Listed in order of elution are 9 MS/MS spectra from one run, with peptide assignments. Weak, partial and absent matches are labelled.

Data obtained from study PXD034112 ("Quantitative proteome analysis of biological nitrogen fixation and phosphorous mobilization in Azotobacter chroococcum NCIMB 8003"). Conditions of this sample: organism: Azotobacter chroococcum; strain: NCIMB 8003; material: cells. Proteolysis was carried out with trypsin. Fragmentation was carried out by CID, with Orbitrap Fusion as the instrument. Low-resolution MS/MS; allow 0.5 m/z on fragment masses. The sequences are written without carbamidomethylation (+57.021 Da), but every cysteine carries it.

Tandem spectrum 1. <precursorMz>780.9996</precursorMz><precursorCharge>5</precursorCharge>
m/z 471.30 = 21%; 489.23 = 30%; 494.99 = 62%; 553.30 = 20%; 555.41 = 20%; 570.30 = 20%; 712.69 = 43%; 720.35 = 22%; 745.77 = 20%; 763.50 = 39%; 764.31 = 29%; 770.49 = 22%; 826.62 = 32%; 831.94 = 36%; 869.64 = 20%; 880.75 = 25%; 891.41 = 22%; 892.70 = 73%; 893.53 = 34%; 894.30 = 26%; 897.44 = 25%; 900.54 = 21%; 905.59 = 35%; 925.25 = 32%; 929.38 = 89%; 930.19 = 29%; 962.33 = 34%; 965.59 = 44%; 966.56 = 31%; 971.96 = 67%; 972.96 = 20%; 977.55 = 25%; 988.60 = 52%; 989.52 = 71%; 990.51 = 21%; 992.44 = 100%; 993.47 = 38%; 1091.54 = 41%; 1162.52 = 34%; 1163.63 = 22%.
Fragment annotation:
m/z 892.70: y23+++
m/z 989.52: y17++
m/z 494.99: y8++
m/z 988.60: y8
m/z 962.33: b16++
m/z 925.25: y16++
m/z 891.41: y7
Candidate sequences:
* HTNSCFFTMVALDENRKPTQVPPLQPTTEQEKR at M+1 (confidence 0.50)
* something else (confidence 0.50)

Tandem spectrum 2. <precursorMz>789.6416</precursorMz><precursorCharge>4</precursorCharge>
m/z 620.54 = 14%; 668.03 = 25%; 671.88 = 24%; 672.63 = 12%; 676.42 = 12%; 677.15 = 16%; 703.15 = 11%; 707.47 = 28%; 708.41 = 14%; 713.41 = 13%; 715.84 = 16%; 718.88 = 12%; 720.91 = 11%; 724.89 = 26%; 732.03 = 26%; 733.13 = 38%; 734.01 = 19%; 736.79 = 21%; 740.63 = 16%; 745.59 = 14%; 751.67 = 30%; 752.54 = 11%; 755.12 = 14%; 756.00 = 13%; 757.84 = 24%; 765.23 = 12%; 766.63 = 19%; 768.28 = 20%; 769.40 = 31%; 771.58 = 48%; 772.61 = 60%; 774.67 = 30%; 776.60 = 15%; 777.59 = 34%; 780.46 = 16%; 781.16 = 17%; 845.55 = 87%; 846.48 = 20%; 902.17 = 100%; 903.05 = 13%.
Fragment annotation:
m/z 902.17: y16++
m/z 845.55: y15++
m/z 772.61: y6
m/z 777.59: y21+++
Candidate sequences:
* EQTLHTDQDNGILFEADSPAEAEAIRQR at M+1 (confidence 0.70)
* EQTLHTDQDN(deam)GILFEADSPAEAEAIRQR (confidence 0.20)
* something else (confidence 0.10)

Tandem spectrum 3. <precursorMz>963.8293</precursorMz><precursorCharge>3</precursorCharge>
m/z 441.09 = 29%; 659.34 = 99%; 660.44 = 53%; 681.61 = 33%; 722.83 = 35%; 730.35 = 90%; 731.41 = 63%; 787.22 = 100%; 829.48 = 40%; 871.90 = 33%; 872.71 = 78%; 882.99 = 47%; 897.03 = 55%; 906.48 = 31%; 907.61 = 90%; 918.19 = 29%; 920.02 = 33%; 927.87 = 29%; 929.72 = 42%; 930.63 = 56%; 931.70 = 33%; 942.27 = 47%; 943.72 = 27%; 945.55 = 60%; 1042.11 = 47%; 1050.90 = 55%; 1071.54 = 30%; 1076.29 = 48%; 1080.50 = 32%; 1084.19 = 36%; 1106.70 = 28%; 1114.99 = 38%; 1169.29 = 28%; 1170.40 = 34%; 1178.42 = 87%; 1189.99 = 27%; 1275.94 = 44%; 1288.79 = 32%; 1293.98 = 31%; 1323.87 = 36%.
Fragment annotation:
m/z 787.22: y13++
m/z 659.34: y5
m/z 730.35: y6
m/z 1178.42: y20++
m/z 872.71: y15++
m/z 930.63: y8
m/z 1050.90: y18++
m/z 660.44: y5 M+1
m/z 829.48: y7
m/z 1114.99: y19++
m/z 722.83: y12++
m/z 931.70: y8 M+1
m/z 1080.50: b19++
m/z 1288.79: y11 or y22++
m/z 1293.98: b23++
m/z 918.19: b8
Candidate sequences:
* ELAGYQQQLDGIERTQQ(deam)TVAPQMQR (confidence 0.45)
* ELAGYQQQLDGIERTQ(deam)QTVAPQMQR (confidence 0.35)
* ELAGYQQQ(deam)LDGIERTQQTVAPQMQR (confidence 0.05)
* something else (confidence 0.15)

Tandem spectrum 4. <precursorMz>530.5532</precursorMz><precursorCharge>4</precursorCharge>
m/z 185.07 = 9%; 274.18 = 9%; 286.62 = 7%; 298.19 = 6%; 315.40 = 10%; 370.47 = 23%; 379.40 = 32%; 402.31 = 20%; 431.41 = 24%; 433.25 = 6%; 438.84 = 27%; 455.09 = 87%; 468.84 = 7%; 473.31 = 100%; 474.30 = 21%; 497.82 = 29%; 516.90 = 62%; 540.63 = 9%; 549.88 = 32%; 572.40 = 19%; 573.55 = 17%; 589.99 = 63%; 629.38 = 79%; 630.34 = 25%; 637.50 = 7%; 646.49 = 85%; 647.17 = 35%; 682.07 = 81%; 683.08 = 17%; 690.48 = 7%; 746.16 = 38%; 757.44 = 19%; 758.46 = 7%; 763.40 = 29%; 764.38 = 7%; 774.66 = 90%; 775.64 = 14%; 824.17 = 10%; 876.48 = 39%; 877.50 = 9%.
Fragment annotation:
m/z 473.31: y4
m/z 774.66: b14++
m/z 455.09: b12+++
m/z 646.49: b11++
m/z 682.07: b12++
m/z 629.38: y6
m/z 589.99: b10++
m/z 746.16: b13++
m/z 379.40: y7++ or a3
m/z 549.88: b15+++
m/z 497.82: b13+++
m/z 630.34: y6 M+1
m/z 431.41: b11+++
m/z 474.30: y4 M+1
m/z 402.31: y3
m/z 572.40: y5
m/z 757.44: y7
m/z 315.40: y6++
m/z 824.17: b15++
m/z 274.18: y2
m/z 758.46: y7 M+1
m/z 637.50: b11-H2O++
m/z 286.62: y5++
m/z 468.84: b8++
m/z 433.25: b7++
Candidate sequences:
* LRHDTLQ(deam)ALELAQGVAQVR (confidence 0.90)
Modifications: deamidation on Q7
Share of listed intensity explained: 74%
Residues the ladder does not order: L1-Q7, L9-E10, V18-R19

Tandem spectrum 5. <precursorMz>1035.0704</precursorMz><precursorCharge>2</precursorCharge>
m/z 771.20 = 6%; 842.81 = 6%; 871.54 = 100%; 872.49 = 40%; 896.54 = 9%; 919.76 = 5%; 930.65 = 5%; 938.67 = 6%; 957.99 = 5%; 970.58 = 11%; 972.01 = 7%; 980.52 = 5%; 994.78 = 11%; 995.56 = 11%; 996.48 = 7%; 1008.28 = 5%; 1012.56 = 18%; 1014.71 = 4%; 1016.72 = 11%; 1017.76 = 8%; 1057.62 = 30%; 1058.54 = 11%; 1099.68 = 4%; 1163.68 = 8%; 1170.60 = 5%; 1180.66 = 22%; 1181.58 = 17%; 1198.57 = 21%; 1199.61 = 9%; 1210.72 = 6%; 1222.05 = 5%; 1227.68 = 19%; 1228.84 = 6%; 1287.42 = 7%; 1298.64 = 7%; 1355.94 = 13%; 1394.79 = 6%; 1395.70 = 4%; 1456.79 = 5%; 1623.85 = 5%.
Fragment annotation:
m/z 871.54: y9
m/z 872.49: y9 M+1
m/z 1057.62: y11
m/z 1180.66: b13-H2O
m/z 1198.57: b13
m/z 1227.68: y13
m/z 1012.56: b11
m/z 1355.94: y15
m/z 970.58: y10
m/z 1058.54: y11 M+1
m/z 1199.61: b13 M+1
m/z 1298.64: y14
m/z 1394.79: b15
m/z 1210.72: y13-NH3
m/z 1228.84: y13 M+1
m/z 1623.85: b18
m/z 1456.79: y16
m/z 1099.68: b12
m/z 1395.70: b15 M+1
Candidate sequences:
* GLN(deam)VNNTGAGISVPVGTATLGR (confidence 0.30)
* GLNVNN(deam)TGAGISVPVGTATLGR (confidence 0.30)
* GLNVN(deam)NTGAGISVPVGTATLGR (confidence 0.25)

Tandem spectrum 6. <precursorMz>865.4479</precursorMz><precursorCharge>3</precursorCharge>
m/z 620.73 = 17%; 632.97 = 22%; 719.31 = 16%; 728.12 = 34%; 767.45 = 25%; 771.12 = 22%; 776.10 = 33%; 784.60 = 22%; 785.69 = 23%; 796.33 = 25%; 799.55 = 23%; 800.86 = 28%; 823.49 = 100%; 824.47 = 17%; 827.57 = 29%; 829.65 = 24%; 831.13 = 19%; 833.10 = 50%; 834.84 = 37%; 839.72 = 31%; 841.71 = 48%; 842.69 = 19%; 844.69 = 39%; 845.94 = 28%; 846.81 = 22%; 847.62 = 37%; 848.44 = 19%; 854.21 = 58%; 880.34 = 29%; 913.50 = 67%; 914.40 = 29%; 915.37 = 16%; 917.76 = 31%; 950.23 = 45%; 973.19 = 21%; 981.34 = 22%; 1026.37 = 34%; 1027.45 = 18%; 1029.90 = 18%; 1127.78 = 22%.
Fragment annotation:
m/z 913.50: y8
m/z 841.71: b15++
m/z 1026.37: y9
m/z 728.12: b13++
m/z 914.40: y8 M+1
m/z 784.60: y14++
Candidate sequences:
* KLTPENWSAVINTNLN(deam)GMFNTTK (confidence 0.20)
* KLTPENWSAVINTNLNGMFN(deam)TTK (confidence 0.20)
* something else (confidence 0.60)

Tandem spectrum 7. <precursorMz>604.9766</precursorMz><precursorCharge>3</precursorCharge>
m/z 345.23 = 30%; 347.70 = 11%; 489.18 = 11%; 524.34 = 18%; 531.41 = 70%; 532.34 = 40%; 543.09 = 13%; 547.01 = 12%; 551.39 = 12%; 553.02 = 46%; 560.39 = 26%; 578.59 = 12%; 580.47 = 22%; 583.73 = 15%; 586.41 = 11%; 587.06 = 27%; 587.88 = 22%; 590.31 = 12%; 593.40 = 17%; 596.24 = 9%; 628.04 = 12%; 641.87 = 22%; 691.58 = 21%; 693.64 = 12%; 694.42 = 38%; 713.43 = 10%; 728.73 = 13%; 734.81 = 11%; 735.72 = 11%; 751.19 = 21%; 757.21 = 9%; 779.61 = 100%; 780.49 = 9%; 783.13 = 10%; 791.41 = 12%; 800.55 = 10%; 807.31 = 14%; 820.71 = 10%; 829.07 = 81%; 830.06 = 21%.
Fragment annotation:
m/z 779.61: y14++
m/z 829.07: y15++
m/z 531.41: y4
m/z 694.42: y5
m/z 345.23: y3
m/z 560.39: b12++
m/z 641.87: b13++
m/z 751.19: y13++
m/z 593.40: y10++
m/z 543.09: y9++
m/z 791.41: b15++
m/z 693.64: y12++
m/z 489.18: b10++
m/z 734.81: b14++
Candidate sequences:
* GVVGDSLTPEAAYWIGR with a sodium ion in place of a proton (+21.982 Da); the site is not settled (confidence 0.90)

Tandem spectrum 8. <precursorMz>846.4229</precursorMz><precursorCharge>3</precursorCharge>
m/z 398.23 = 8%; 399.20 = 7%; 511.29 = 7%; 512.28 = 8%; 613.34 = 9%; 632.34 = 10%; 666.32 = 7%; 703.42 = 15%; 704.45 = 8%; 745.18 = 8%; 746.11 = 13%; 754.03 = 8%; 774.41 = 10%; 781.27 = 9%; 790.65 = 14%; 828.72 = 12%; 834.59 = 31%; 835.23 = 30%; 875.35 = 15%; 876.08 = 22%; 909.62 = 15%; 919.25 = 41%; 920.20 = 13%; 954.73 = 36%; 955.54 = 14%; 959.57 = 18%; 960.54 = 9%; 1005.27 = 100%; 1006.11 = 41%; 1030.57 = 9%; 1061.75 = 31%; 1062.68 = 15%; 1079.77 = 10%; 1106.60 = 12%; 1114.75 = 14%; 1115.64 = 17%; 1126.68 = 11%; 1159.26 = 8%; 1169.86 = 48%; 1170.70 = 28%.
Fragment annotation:
m/z 1005.27: y23++
m/z 1169.86: y26++
m/z 919.25: y21++
m/z 954.73: y22++
m/z 1061.75: y24++
m/z 959.57: y11
m/z 875.35: y20++
m/z 703.42: y8
m/z 790.65: y18++
m/z 774.41: y9
m/z 1079.77: b24-H2O++
m/z 632.34: y7
m/z 1030.57: y12
m/z 960.54: y11 M+1
m/z 613.34: b6-NH3
m/z 512.28: b5-NH3
m/z 398.23: b4-H2O
m/z 704.45: y8 M+1
m/z 511.29: b5-H2O
Candidate sequences:
* QASEITASGIEAAANAAGQAAAQAASGK, carrying a sodium ion in place of a proton (+21.982 Da) at an undetermined site (confidence 0.40)
* something else (confidence 0.60)

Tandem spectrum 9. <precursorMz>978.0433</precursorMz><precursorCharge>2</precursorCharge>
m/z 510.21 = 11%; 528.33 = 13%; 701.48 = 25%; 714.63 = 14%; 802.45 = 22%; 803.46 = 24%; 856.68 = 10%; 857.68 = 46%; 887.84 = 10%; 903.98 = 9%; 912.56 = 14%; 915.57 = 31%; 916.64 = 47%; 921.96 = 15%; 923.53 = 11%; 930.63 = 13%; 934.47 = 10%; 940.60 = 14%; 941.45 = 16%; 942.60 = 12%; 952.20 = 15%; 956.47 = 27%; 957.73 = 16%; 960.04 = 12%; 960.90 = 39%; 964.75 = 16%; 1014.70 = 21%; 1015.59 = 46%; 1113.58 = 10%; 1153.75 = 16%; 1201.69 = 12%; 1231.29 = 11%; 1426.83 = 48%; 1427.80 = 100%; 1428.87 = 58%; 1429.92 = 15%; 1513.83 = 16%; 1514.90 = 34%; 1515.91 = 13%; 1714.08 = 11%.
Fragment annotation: -
Candidate sequences: no reliable match